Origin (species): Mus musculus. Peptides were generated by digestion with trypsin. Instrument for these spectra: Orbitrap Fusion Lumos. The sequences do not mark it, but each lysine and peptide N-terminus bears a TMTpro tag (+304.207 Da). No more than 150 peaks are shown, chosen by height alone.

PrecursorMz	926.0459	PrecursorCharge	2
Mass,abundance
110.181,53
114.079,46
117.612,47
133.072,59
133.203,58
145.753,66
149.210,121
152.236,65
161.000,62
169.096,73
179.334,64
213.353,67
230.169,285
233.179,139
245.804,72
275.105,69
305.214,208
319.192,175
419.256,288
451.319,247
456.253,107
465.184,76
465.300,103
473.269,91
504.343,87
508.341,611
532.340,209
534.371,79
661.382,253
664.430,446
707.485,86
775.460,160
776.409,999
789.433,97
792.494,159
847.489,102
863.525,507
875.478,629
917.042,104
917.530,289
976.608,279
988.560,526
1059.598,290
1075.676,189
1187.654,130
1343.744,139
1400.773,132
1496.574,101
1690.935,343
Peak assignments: 305.214 = cleaved tag, 419.256 = b1, 451.319 = y1, 504.343 = a2, 508.341 = y2, 532.340 = b2, 661.382 = b3, 664.430 = y4, 775.460 = y5-NH3, 776.409 = b4, 792.494 = y5, 863.525 = y6, 875.478 = b5, 917.042 = precursor-H2O++, 917.530 = precursor-NH3++, 976.608 = y7, 988.560 = b6, 1059.598 = b7, 1075.676 = y8, 1187.654 = b8, 1343.744 = b10, 1400.773 = b11
Candidate: NIEDVIAQGVGK
Confidence in the match: confident, 99%
Modifications: only the fixed ones
Elemental formula: C69[13C]14H141N17[15N]4O25
Calculated monoisotopic mass: 1850.0759 Da
Precursor error: +0.8 ppm
Cleavages seen: 10 of 11